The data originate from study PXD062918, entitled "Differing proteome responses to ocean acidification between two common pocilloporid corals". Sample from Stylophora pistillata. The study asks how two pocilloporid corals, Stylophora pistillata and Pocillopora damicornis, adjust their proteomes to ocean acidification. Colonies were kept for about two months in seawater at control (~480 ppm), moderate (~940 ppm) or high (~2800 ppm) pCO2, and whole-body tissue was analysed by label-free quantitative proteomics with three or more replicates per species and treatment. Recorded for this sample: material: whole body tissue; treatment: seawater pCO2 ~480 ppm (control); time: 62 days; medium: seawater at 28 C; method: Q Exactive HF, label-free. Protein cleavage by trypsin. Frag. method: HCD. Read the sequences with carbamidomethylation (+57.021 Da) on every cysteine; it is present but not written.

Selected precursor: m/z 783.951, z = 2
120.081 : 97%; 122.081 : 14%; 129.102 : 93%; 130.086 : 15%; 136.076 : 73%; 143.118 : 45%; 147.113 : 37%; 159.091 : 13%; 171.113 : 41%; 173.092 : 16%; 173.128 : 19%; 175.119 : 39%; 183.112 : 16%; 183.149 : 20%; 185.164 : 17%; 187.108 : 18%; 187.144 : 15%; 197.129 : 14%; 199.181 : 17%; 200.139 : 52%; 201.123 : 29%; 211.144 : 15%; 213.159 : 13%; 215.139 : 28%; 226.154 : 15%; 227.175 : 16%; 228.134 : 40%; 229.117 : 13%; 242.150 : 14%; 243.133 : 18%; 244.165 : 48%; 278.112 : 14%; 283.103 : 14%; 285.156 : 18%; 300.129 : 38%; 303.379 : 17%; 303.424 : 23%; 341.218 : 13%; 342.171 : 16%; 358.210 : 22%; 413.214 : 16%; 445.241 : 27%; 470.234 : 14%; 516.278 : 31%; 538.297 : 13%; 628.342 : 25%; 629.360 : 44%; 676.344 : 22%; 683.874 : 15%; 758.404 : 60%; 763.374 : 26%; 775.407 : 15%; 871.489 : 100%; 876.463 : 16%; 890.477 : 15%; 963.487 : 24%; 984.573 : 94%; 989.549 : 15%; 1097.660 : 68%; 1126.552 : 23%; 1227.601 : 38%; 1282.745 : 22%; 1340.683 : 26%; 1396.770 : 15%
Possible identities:
- AVNGQLLLELASNPK, probability 99%
Mods: none
Calculated mass: 1565.8777 Da
Bond coverage: 12 of 14
From protein: D-inositol 3-phosphate glycosyltransferase (mshA, A0A2B4S1J8)
Position in protein: 25-39
Protein's organism: Stylophora pistillata
Marked peaks:
- 129.102: y1-H2O
- 130.086: y1-NH3
- 143.118: a2
- 147.113: y1
- 171.113: b2
- 226.154: y2-H2O
- 244.165: y2
- 285.156: b3
- 300.129: internal NGQ
- 358.210: y3
- 413.214: internal NGQL
- 445.241: y4
- 470.234: b5
- 516.278: y5
- 629.360: y6
- 758.404: y7
- 871.489: y8
- 984.573: y9
- 1097.660: y10
- 1282.745: y12
- 1396.770: y13